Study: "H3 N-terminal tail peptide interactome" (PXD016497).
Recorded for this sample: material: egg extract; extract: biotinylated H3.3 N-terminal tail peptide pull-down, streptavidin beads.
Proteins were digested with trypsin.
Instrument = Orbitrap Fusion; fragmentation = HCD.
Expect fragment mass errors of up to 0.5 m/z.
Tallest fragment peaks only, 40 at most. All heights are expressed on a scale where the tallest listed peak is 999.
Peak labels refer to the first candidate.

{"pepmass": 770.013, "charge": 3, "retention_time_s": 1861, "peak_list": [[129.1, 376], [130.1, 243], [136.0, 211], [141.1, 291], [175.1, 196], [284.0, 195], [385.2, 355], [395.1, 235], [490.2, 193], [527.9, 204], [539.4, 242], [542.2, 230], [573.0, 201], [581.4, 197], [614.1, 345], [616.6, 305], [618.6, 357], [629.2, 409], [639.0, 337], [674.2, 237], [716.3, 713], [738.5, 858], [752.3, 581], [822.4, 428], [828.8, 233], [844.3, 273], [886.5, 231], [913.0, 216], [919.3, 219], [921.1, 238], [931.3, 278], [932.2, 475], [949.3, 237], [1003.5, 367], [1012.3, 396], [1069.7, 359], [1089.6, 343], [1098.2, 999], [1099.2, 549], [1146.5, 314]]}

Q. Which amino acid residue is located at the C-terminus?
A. Arginine (R).

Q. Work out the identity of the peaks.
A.
* 136.0 = imm. Y
* 175.1 = y1
* 395.1 = y3
* 542.2 = y4
* 629.2 = y5
* 716.3 = y6
* 844.3 = y7
* 919.3 = y16++
* 931.3 = y8
* 1012.3 = y18++
* 1069.7 = y19++
* 1089.6 = y10
* 1098.2 = y20++
* 1146.5 = y11

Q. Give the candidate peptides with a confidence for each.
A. IGDGEERYNQGSASQSSFYGR 99%

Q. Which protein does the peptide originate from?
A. Pkp3-prov protein (pkp3.L, Q6DF93), residues 173 to 193 (shared; other genes: 1).

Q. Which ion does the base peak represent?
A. You are looking at y20++ at m/z 1098.2, which corresponds to the last 20 residues (GDGEERYNQGSASQSSFYGR), charge 2+.

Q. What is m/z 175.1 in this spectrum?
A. The peak at m/z 175.1 belongs to y1, i.e. the last residue (R), charge 1+.

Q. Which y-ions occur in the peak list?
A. y1, y3, y4, y5, y6, y7, y8, y10, y11, y16, y18, y19 and y20.